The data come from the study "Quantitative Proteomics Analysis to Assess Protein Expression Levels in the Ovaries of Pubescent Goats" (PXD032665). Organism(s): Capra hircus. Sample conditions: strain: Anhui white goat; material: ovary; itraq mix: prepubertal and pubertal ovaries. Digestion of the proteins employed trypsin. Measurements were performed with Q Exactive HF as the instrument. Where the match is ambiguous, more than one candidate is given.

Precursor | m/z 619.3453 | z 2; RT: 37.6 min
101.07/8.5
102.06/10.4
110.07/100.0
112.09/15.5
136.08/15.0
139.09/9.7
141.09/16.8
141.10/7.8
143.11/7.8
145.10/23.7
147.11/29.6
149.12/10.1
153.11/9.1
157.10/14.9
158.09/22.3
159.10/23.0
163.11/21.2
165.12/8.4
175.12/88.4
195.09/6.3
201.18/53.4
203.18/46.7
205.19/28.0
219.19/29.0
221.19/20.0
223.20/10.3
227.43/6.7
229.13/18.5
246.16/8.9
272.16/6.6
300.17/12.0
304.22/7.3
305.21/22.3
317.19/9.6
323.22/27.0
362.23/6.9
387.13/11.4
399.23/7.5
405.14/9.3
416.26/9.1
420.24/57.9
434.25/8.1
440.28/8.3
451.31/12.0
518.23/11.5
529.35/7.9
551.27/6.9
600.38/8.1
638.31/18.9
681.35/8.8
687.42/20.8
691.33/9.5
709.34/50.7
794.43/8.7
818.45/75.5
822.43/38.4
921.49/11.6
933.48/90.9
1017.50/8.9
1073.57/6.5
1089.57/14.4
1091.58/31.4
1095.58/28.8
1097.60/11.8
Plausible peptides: {"(+304.21)-DMSALVAAR": "99%"}
PTMs: an iTRAQ 8-plex tag on the N-terminus | Error: -3.4 ppm | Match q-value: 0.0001 | Neutral mass: 1236.676 Da
Peak labels: imm. R-NH3 at 112.09; y1-NH3 at 158.09; y1 at 175.12; y2-NH3 at 229.13; y2 at 246.16; int SAL at 272.16; y3-NH3 at 300.17; y3 at 317.19; y4-NH3 at 399.23; y4 at 416.26; b1 at 420.24; y5 at 529.35; b2 at 551.27; y6 at 600.38; b3 at 638.31; a4 at 681.35; y7 at 687.42; b4-H2O at 691.33; b4 at 709.34; a5 at 794.43; y8 at 818.45; b5 at 822.43; b6 at 921.49